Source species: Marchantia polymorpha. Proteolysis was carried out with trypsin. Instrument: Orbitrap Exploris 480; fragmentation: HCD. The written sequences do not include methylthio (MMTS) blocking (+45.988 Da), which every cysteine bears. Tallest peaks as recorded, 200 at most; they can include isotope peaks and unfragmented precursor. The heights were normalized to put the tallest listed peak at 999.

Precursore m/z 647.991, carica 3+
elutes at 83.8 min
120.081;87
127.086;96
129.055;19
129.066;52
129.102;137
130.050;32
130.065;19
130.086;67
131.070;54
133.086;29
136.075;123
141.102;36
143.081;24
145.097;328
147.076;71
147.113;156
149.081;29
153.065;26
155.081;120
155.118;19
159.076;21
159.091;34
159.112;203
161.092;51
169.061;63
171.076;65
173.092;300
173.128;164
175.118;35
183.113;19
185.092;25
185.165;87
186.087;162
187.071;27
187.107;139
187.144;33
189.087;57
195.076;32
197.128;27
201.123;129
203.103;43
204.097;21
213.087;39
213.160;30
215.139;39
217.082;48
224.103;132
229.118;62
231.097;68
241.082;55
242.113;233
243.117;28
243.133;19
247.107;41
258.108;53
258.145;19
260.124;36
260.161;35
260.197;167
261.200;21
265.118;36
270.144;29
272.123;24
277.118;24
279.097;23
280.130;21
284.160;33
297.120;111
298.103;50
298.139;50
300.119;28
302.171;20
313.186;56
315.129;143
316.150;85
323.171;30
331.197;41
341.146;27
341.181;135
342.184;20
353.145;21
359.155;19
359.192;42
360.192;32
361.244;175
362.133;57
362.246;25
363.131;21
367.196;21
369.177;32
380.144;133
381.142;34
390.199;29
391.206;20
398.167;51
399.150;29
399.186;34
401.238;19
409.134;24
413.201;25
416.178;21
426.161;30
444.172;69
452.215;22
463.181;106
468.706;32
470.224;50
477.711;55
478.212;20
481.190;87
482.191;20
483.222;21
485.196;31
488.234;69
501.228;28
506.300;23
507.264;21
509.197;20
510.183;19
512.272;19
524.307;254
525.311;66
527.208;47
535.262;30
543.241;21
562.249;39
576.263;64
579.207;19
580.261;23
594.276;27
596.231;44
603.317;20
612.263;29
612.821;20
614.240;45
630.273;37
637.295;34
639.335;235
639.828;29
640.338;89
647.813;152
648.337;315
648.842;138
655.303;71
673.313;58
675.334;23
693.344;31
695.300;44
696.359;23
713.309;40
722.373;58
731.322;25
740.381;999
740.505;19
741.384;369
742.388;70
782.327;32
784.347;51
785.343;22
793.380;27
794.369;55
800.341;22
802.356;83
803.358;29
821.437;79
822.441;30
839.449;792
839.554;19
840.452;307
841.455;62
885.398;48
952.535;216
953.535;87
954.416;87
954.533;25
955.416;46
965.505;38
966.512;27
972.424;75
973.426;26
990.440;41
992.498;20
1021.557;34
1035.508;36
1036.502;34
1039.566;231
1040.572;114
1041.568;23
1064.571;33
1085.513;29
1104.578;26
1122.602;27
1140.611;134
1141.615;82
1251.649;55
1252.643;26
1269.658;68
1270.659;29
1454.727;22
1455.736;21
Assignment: ATSVEGQETSLVTDYTLK
How sure: 0.99
Runners-up: none in contention
Modifications: none
Chemical formula: C83H136N20O33
Share of listed intensity explained: 72%
Cleavages seen: 15 of 17
Residues whose order the peaks leave open: A1-T2, G6-Q7
Annotated peaks:
129.102 y1-H2O+
130.086 y1-NH3+
136.075 immonium Y
145.097 a2+
147.113 y1+
155.081 b2-H2O+
159.076 EG-CO internal
159.112 SV-CO internal
161.092 TS-CO internal
169.061 EG-H2O internal
171.076 TS-H2O internal
173.092 b2+
173.128 SL-CO internal
183.113 SL-H2O internal
185.165 LV-CO internal
186.087 GQ internal
187.071 EG internal
187.107 SV internal
187.144 TL-CO internal
189.087 TS internal
197.128 TL-H2O internal
201.123 SL internal
203.103 ET-CO internal
213.087 ET-H2O internal
213.160 LV internal
215.139 TL internal
217.082 TD internal
229.118 VE internal
231.097 ET internal
242.113 b3-H2O+
243.117 b3-H2O+ iso1
247.107 YT-H2O internal
258.108 QE internal
260.124 b3+
260.197 y2+
261.200 y2+ iso1
265.118 YT internal
279.097 DY internal
284.160 TSL-H2O internal
297.120 EGQ-H2O internal
298.139 SVE-H2O internal
302.171 TSL internal
315.129 EGQ internal
316.150 SVE internal
331.197 a4+
341.146 QET-H2O internal
341.181 b4-H2O+
342.184 b4-H2O+ iso1
359.155 QET internal
359.192 b4+
361.244 y3+
362.133 TDY-H2O internal
362.246 y3+ iso1
380.144 TDY internal
401.238 TSLV internal
416.178 GQET internal
444.172 EGQE internal
470.224 b5-H2O+
481.190 TDYT internal
482.191 TDYT internal iso1
488.234 b5+
506.300 y4-H2O+
524.307 y4+
525.311 y4+ iso1
639.335 y5+
640.338 y5+ iso1
655.303 b7-H2O+
673.313 b7+
722.373 y6-H2O+
740.381 y6+
741.384 y6+ iso1
742.388 y6+ iso2
784.347 b8-H2O+
785.343 b8-H2O+ iso1
802.356 b8+
803.358 b8+ iso1
821.437 y7-H2O+
822.441 y7-H2O+ iso1
839.449 y7+
840.452 y7+ iso1
841.455 y7+ iso2
885.398 b9-H2O+
952.535 y8+
953.535 y8+ iso1
954.533 y8+ iso2
972.424 b10-H2O+
973.426 b10-H2O+ iso1
990.440 b10+
1021.557 y9-H2O+
1039.566 y9+
1040.572 y9+ iso1
1041.568 y9+ iso2
1085.513 b11-H2O+
1122.602 y10-H2O+
1140.611 y10+
1141.615 y10+ iso1
1251.649 y11-H2O+
1252.643 y11-H2O+ iso1
1269.658 y11+
1270.659 y11+ iso1
1454.727 y13+
1455.736 y13+ iso1